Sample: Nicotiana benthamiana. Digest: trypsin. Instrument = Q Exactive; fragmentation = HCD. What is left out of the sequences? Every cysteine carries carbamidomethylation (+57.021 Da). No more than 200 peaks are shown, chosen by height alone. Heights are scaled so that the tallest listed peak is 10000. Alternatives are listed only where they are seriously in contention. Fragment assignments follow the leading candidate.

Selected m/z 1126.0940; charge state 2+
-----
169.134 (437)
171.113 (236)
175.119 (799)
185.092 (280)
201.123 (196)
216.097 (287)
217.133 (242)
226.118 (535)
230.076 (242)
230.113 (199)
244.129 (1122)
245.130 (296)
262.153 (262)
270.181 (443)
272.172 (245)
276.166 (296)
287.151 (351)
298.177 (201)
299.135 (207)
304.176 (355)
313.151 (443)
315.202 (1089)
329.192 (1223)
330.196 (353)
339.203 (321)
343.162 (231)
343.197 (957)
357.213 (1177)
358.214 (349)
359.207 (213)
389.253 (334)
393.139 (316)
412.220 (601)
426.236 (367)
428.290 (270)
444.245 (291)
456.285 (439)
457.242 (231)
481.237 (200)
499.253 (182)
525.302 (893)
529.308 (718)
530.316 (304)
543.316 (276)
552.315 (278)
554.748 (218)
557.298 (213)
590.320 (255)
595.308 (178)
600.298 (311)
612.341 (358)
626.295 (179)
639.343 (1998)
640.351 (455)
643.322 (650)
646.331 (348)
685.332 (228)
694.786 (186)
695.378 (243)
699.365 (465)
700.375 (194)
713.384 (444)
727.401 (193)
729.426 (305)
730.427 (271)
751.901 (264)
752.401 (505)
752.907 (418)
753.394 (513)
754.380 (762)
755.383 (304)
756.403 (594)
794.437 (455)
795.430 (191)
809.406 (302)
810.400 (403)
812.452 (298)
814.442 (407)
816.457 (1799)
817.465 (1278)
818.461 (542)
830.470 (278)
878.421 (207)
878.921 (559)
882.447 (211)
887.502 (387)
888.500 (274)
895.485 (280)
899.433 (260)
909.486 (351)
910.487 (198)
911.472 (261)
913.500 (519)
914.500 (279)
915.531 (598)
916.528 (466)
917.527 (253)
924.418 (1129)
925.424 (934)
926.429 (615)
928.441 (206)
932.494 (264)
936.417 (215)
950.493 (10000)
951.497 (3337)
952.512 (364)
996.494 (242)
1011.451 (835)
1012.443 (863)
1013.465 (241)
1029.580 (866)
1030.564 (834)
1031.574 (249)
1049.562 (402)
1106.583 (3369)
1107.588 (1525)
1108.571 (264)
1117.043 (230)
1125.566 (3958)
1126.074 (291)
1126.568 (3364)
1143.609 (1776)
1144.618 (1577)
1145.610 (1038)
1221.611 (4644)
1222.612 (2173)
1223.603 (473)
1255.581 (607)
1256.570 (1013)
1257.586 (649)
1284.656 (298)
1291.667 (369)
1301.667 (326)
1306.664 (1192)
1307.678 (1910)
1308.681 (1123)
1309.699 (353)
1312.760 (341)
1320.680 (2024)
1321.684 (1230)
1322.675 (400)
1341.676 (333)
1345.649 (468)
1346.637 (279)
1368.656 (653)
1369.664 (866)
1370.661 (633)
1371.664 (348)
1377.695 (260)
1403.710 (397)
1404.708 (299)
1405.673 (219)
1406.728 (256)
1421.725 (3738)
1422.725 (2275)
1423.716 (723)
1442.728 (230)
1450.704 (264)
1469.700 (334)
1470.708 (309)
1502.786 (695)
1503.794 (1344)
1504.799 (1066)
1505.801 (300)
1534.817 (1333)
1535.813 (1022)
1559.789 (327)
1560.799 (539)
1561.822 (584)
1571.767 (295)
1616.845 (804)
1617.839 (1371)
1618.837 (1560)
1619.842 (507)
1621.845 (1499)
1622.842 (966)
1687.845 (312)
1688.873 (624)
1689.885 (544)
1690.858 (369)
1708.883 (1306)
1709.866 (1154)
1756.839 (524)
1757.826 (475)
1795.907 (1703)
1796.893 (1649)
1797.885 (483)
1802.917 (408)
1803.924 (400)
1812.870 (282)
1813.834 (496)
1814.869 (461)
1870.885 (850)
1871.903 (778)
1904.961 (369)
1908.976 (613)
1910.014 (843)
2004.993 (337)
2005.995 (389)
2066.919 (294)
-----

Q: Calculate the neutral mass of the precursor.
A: Multiplying (m/z − 1.00728) by 2 gives a neutral mass of 2250.173 Da.

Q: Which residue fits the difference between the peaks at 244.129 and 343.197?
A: The match is valine (V): gap 99.068, residue mass 99.068.

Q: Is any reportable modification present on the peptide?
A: Nope.

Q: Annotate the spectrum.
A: 175.119 y1 +R; 276.166 y2 +T; 389.253 y3 +L; 552.315 y4 +Y; 639.343 y5 +S; 754.380 y6 +D; 950.493 y8 +PV; 1049.562 y9 +V; 1106.583 y10 +G; 1221.611 y11 +D; 1320.680 y12 +V; 1421.725 y13 +T; 1534.817 y14 +L; 1621.845 y15 +S; 1708.883 y16 +S; 1795.907 y17 +S; 1908.976 y18 +L; 244.129 b3 +VSG; 343.197 b4 +V; 456.285 b5 +L; 543.316 b6 +S; 830.470 b9 +SSL; 1403.710 y13-H2O; 1690.858 y16-H2O; 226.118 b3-H2O; 525.302 b6-H2O; 612.341 b7-H2O; 699.365 b8-H2O; 812.452 b9-H2O; 913.500 b10-H2O; 315.202 a4; 428.290 a5; 201.123 internal LS; 270.181 internal GVL; 357.213 internal SGVL; 245.130 b3 isotope; 358.214 internal SGVL isotope; 640.351 y5 isotope; 755.383 y6 isotope; 914.500 b10-H2O isotope; 951.497 y8 isotope; 1107.588 y10 isotope; 1222.612 y11 isotope; 1321.684 y12 isotope; 1404.708 y13-H2O isotope; 1422.725 y13 isotope; 1423.716 y13 2nd isotope; 1535.813 y14 isotope; 1622.842 y15 isotope

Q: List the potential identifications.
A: VSGVLSSSLTVDGVPVDSYLTR
Chance of being right: 0.99

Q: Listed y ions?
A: y1, y2, y3, y4, y5, y6, y8, y9, y10, y11, y12, y13, y14, y15, y16, y17 and y18.

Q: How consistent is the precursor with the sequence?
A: The m/z calculates to 1126.0944, so the error is -0.4 ppm.

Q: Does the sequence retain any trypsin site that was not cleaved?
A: Missed sites: 0.

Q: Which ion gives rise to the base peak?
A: The peak at m/z 950.493 is assigned to y8, which represents the last 8 residues (PVDSYLTR), charge 1+.